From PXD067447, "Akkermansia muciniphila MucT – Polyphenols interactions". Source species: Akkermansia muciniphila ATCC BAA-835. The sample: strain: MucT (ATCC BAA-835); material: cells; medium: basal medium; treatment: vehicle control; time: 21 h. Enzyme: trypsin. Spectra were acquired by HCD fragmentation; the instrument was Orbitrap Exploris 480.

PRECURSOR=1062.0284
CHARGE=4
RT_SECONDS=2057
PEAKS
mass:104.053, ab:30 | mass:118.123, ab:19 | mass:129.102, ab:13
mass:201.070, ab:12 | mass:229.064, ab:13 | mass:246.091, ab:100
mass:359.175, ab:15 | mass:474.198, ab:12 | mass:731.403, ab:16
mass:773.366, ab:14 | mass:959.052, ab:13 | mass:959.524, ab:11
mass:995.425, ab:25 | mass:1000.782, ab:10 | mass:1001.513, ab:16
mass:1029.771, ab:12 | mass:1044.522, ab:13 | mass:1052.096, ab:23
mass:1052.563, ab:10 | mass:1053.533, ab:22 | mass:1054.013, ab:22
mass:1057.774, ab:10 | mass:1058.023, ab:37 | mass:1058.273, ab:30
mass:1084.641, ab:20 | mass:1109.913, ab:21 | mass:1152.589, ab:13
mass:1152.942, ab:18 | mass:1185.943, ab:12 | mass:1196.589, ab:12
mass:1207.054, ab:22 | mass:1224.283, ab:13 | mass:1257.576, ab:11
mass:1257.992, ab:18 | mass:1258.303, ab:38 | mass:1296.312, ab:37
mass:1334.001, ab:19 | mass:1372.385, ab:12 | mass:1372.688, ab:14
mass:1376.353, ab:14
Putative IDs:
1. MNIDTDTQYAFTRPIVSHMC(pam)EHINGVLKIDGEVGNKK, probability 0.25
Precursor neutral mass: 4244.084 Da
Fragment annotation: 104.053 (immonium M), 129.102 (y1-H2O), 229.064 (b2-NH3), 246.091 (b2), 359.175 (b3), 474.198 (b4), 731.403 (y7), 959.524 (y9), 1057.774 (precursor-NH3^4), 1058.023 (precursor-NH3^4 13C), 1058.273 (precursor-NH3^4 13C2), 1185.943 (y31^3), 1224.283 (y32^3), 1296.312 (y34^3), 1334.001 (y35^3)